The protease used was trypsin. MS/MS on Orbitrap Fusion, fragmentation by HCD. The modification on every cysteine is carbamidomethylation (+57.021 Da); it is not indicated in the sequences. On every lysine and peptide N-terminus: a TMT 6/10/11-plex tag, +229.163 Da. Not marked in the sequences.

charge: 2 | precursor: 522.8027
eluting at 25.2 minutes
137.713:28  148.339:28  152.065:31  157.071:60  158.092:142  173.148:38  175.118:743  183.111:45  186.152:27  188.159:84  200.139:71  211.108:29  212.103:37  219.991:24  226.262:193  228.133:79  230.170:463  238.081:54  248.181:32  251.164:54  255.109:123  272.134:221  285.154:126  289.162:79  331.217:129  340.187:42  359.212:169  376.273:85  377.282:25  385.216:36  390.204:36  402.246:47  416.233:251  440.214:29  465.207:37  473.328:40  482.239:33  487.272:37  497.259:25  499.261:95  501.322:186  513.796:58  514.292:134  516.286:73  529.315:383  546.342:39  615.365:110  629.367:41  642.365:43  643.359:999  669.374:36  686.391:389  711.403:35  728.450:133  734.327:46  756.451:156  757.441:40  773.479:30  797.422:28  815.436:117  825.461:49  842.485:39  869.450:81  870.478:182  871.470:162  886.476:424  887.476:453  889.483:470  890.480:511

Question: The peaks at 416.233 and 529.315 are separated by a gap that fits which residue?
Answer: The gap amounts to 113.082; the matching residue is leucine or isoleucine (L/I) at residue mass 113.084.

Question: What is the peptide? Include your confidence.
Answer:
1) EGININR	99%

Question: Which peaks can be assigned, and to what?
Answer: 158.09 y1-NH3; 175.12 y1; 200.14 internal IN-CO; 228.13 internal IN; 230.17 cleaved tag; 272.13 y2-NH3; 285.15 internal GIN; 289.16 y2; 331.22 a1; 359.21 b1; 385.22 y3-NH3; 402.25 y3; 416.23 b2; 499.26 y4-NH3; 501.32 a3; 513.80 parent-H2O^2+; 514.29 parent-NH3^2+; 516.29 y4; 529.32 b3; 615.37 a4; 629.37 y5; 643.36 b4; 669.37 y6-NH3; 686.39 y6; 728.45 a5; 756.45 b5; 842.49 a6; 870.48 b6

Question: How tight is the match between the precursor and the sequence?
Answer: The calculated m/z equals 522.8036; accordingly, the error equals -1.7 ppm.

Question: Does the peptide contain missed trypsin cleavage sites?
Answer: Count: 0.